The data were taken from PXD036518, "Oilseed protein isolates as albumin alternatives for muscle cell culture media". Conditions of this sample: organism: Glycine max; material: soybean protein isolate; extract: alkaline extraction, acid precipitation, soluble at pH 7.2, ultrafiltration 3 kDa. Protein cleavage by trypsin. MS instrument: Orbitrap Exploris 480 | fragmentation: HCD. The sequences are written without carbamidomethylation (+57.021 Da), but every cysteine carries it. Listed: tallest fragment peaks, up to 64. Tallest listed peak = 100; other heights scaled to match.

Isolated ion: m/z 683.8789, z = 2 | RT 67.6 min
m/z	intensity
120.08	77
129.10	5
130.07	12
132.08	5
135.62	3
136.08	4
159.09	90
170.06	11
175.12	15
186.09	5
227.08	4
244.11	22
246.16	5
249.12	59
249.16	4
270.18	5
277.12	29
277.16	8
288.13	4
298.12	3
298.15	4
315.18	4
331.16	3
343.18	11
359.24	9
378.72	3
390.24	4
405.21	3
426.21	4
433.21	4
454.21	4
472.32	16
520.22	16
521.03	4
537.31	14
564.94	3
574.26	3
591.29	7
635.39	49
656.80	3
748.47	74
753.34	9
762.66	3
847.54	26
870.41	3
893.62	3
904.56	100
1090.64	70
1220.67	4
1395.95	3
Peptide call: FEWGVLYILAR
P(correct): 0.99
PTMs: none
Molecular formula: C68H99N15O15
Intensity explained: 85%
From protein: Ca+2-binding EF hand protein (GmPM13, O23959)
Residues: 194-204
Precursor neutral mass: 1365.743 Da
Peak identities:
y(1) +R	175.12
y(2) +A	246.16
y(3) +L	359.24
y(4) +I	472.32
y(5) +Y	635.39
y(6) +L	748.47
y(7) +V	847.54
y(8) +G	904.56
y(9) +W	1090.64
b(2) +FE	277.12
b(4) +WG	520.22
y(9)-17^2	537.31
a(2)	249.12
int WG	244.11
int LY-28	249.16
int GVL	270.18
int LY	277.16
int WGV	343.18
int LYI	390.24
imm F	120.08
imm Y	136.08
imm W	159.09